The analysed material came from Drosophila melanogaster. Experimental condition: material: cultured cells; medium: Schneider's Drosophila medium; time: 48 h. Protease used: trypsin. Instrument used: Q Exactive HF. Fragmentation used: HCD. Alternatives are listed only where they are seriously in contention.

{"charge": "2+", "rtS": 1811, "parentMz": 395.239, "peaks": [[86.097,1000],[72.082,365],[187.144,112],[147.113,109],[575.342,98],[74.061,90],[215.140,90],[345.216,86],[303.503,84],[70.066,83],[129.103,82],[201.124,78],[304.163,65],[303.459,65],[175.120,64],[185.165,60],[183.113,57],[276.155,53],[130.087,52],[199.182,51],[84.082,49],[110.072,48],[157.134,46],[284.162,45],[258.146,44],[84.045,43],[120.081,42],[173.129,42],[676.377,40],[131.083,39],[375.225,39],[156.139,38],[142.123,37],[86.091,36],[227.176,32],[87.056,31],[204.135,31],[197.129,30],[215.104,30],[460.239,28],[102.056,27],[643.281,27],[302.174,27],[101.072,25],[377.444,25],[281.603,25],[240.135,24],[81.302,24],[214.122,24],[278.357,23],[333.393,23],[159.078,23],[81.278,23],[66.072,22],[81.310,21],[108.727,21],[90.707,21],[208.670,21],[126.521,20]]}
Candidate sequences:
1. LTSLVEK, 98%
Chemical formula: C35H64N8O12
Share of listed intensity explained: 64%
Backbone bonds with an ion: 5 of 6
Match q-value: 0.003
Measured neutral mass: 788.463 Da
Residues whose order the peaks leave open: L1-T2
Marked peaks: {"y1": 147.11, "y2": 276.16, "y3": 375.23, "y5": 575.34, "b2": 215.14, "b3": 302.17, "y1-H2O": 129.10, "y1-NH3": 130.09, "y2-H2O": 258.15, "b2-H2O": 197.13, "b3-H2O": 284.16, "a2": 187.14, "internal SL-CO": 173.13, "internal SL-H2O": 183.11, "internal SL": 201.12, "imm(V)": 72.08, "imm(T)": 74.06, "imm(E-H2O)": 84.05, "imm(K-NH3)": 84.08, "imm(L/I)": 86.10, "imm(E)": 102.06}